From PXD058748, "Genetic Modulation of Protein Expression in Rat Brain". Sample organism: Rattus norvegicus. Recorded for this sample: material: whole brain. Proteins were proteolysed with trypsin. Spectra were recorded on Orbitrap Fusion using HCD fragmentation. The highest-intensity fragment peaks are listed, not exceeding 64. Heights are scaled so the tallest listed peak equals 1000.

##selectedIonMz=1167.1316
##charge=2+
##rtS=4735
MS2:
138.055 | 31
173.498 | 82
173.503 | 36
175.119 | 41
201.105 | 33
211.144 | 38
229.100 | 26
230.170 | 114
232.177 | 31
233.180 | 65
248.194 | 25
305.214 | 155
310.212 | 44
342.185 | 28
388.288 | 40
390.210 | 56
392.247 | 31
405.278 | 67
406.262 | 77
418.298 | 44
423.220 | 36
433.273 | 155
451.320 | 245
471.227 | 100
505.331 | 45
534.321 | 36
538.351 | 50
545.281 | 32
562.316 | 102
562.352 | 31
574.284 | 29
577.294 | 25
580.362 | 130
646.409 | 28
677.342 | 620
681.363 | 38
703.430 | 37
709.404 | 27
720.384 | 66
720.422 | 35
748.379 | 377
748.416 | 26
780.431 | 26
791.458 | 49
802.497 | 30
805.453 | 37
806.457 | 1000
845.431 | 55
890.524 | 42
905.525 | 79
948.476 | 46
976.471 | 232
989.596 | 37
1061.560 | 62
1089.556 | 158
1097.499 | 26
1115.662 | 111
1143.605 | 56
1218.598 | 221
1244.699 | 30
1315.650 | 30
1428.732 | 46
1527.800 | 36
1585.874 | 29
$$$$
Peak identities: y4+ (806.457), b3+ (677.342), b4+ (748.379), y1+ (451.320), b6+ (976.471), b8+ (1218.598), b7+ (1089.556), b1+ (433.273), intact tag (305.214), y2+ (580.362), y7+ (1115.662), b2+ (562.316), PMIE internal (471.227), y5+ (905.525), a1+ (405.278), a4+ (720.384), a7+ (1061.560), b5+ (845.431), a6+ (948.476), b10+ (1428.732), PLV internal (310.212), PL internal (211.144), PMIEPL internal (681.363), a2+ (534.321), b11+ (1527.800), PM-CO internal (201.105), y2-H2O+ (562.352), y8+ (1244.699), b9+ (1315.650), y11+ (1585.874), PMI internal (342.185), y3+ (709.404), PM internal (229.100)
Proposed sequence: [TMTpro]-QEDAPMIEPLVPEEK[TMTpro]
Estimated confidence: 0.99
Also possible: nothing close
Calculated mass: 2332.2481 Da | Precursor error: +0.2 ppm | Intensity explained: 77% | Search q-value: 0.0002 | Measured neutral mass: 2332.249 Da